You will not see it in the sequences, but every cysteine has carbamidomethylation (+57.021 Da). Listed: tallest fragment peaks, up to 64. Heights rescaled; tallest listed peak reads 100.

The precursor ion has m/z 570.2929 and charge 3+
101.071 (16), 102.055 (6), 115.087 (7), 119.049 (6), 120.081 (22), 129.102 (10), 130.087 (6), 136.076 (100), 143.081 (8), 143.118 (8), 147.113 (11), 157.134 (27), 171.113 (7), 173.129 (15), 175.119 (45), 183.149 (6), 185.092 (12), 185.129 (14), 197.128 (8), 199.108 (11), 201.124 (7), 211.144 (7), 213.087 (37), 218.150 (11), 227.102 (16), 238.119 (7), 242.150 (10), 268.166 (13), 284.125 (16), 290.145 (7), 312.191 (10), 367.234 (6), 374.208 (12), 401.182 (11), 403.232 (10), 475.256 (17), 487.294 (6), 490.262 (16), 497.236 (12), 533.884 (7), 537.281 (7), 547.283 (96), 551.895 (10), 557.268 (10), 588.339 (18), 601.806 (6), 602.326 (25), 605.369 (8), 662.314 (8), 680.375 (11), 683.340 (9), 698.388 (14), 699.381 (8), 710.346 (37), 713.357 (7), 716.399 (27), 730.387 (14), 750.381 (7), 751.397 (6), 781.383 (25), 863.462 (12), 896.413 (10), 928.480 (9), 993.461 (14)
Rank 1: TPLYLQPDAYGSLDR - 99%
Modified residues: none | Calculated mass: 1707.8468 Da | Precursor mass error: +5.9 ppm | Explained intensity: 64% | Cleavages seen: 13 of 14 | Organism: Homo sapiens | Measured neutral mass: 1707.857 Da
Peak annotations:
- Imm-Y, 136.076
- y5, 547.283
- y1, 175.119
- int PD, 213.087
- y6, 710.346
- b6, 716.399
- y7, 781.383
- b5, 588.339
- b4, 475.256
- Imm-Q, 101.071
- int PDA, 284.125
- y4, 490.262
- int SL-CO, 173.129
- y9, 993.461
- b6-H2O, 698.388
- int PD-CO, 185.092
- y9 2+, 497.236
- int PLY, 374.208
- b2, 199.108
- y3, 403.232
- int LQ, 242.150
- b3, 312.191
- y8, 896.413
- b8, 928.480
- int SL, 201.124
- y2, 290.145
- a2, 171.113
- int PL, 211.144
- int PLYL, 487.294
- int PL-CO, 183.149
Probably mixed in: VGDDHLLLLQGEQLR/3 at m/z 569.31, with y5 602.326, y6 730.387, b7 750.381, b8 863.462

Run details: The biological material was derived from Homo sapiens. Sample details: material: colorectal tissue, microdissected cells (FFPE); clinical group: cancer. Digestion was done with trypsin. The method of fragmentation was HCD.